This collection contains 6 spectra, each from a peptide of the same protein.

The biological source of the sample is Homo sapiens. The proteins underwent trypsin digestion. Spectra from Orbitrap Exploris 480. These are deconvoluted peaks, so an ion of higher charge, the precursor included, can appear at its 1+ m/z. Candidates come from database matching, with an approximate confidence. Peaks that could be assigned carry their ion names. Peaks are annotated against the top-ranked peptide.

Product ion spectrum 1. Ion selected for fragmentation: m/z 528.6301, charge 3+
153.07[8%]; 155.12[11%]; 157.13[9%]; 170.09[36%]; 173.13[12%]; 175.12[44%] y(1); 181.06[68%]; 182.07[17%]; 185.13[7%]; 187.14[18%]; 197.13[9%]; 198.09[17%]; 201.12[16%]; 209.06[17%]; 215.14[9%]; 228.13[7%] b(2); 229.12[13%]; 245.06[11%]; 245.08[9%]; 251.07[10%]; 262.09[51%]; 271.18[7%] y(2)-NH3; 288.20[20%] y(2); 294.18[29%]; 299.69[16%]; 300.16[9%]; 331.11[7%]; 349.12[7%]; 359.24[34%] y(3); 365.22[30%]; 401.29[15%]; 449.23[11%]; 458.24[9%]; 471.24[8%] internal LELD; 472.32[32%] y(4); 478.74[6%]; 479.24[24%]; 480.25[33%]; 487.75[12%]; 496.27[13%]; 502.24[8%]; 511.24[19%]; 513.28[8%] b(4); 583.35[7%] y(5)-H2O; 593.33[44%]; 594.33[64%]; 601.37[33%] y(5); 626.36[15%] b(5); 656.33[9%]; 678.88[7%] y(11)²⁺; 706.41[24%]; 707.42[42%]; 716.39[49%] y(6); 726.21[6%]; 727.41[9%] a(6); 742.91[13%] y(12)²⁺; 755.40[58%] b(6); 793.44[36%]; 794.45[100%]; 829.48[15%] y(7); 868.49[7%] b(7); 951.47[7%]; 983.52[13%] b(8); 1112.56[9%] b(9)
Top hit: VQRELELDELALR
Confidence in the match: 0.99

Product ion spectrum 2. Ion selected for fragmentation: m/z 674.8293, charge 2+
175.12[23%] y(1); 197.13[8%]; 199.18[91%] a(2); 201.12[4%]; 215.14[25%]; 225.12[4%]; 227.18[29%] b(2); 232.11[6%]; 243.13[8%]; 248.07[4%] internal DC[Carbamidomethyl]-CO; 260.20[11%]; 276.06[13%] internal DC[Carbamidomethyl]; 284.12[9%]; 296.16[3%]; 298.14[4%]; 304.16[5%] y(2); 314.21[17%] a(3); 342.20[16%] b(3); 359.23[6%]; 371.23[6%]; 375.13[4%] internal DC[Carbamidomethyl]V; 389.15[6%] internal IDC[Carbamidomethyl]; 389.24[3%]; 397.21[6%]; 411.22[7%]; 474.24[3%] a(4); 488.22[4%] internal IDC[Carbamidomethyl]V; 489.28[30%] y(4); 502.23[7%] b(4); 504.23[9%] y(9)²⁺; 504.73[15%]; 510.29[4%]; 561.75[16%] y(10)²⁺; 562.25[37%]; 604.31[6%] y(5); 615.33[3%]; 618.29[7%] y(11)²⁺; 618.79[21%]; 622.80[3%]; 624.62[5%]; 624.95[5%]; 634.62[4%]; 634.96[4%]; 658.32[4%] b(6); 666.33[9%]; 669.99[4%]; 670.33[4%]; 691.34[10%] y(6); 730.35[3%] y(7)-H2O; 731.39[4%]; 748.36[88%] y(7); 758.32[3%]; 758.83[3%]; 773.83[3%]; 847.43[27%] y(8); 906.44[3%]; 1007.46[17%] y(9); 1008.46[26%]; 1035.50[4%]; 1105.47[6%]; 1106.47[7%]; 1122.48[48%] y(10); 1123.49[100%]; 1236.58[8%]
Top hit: IIDC[Carbamidomethyl]VGSDGKER
Confidence in the match: 0.99

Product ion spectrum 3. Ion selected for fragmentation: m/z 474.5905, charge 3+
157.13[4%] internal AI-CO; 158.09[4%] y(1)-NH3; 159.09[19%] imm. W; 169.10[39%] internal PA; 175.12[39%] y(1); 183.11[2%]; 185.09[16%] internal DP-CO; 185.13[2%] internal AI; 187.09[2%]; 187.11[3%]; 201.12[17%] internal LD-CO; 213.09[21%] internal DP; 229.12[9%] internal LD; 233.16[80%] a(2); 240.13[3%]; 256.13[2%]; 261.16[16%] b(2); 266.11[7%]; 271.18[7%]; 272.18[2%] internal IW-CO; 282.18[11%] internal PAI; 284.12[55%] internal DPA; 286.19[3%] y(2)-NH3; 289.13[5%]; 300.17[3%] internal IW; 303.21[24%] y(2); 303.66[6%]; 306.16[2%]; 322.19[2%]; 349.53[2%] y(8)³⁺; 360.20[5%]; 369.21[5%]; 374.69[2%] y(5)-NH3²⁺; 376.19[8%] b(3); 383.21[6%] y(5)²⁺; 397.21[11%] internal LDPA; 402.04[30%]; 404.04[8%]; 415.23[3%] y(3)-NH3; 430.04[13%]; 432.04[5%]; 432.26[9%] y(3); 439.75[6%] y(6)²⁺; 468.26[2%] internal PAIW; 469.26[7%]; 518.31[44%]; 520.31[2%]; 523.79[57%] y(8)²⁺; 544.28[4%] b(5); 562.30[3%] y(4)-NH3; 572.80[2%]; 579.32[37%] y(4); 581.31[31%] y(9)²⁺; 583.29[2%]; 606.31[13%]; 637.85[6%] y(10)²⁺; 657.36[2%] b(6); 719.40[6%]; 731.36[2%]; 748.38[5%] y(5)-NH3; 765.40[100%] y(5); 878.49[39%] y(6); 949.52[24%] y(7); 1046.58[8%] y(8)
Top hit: FLDPAIWFEKR
Confidence in the match: 0.99

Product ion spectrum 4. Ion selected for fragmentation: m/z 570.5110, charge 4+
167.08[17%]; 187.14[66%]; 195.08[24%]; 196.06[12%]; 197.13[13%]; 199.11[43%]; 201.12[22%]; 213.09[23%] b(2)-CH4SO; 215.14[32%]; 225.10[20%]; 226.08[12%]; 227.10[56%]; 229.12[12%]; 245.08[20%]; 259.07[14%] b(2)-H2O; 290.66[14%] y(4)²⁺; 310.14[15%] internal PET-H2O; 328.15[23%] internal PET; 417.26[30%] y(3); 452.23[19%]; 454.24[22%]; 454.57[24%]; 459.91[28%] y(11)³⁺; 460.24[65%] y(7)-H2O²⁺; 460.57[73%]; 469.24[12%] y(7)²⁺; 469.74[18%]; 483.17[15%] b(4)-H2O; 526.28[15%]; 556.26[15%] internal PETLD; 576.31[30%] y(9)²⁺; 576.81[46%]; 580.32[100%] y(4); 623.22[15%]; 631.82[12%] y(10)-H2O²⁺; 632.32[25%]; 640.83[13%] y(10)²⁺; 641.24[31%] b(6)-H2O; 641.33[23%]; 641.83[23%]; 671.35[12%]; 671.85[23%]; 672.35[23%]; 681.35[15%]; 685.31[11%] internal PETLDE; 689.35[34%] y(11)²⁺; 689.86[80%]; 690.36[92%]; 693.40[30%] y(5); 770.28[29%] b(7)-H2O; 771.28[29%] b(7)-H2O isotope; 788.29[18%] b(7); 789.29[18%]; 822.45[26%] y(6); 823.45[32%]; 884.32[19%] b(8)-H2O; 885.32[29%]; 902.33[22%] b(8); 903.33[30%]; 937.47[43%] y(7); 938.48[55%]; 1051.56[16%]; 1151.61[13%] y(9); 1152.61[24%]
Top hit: EM[Oxidation]SHSAENPETLDEIYNRK
Confidence in the match: 0.99

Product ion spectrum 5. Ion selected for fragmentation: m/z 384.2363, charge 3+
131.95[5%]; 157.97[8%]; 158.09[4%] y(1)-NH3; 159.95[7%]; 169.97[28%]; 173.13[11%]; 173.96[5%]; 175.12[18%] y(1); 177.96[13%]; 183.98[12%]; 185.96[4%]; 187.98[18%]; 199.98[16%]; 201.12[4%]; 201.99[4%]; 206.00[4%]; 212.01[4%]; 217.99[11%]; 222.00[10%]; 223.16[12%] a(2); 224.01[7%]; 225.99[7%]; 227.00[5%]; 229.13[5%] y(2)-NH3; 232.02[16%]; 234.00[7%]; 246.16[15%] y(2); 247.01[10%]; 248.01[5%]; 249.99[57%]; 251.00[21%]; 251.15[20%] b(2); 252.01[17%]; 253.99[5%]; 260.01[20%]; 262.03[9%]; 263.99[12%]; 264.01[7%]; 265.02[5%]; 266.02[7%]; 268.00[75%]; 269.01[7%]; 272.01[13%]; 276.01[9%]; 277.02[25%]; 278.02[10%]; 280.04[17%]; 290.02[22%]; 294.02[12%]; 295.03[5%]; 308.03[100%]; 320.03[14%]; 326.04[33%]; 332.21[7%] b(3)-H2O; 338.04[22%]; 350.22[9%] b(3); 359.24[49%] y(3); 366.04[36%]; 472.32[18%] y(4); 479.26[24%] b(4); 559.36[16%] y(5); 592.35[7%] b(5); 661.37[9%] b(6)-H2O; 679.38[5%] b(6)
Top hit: HLVELSILAR
Confidence in the match: 0.99

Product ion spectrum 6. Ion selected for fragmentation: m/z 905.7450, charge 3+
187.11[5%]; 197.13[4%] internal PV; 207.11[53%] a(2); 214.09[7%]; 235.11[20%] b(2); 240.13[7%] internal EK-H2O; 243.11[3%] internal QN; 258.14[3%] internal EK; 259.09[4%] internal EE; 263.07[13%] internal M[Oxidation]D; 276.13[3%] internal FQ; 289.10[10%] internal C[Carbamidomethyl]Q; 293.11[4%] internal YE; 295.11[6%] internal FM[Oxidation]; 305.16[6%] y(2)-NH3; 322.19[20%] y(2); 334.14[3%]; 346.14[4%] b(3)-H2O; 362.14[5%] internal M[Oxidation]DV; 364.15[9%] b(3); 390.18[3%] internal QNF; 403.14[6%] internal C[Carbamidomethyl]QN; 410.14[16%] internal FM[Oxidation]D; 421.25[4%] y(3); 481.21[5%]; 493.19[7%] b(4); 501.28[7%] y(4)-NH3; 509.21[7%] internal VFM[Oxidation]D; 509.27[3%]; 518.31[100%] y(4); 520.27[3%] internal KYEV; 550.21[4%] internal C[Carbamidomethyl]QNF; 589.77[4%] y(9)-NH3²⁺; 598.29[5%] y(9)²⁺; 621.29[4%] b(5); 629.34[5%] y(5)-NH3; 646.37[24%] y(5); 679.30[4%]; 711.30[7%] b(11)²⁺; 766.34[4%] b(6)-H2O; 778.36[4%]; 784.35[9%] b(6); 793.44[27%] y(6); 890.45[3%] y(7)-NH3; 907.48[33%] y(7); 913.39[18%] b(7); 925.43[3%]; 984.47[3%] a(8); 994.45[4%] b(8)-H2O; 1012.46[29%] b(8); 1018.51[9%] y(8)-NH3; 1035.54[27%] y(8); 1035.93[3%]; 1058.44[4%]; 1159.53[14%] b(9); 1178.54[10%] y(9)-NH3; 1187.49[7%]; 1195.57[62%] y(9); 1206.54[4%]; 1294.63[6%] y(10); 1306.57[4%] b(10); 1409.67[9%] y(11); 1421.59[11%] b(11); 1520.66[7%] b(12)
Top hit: SFEEKYEVFM[Oxidation]DVC[Carbamidomethyl]QNFQPVFR
Confidence in the match: 0.99

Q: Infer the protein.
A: Serine-protein kinase ATM (ATM, Q13315).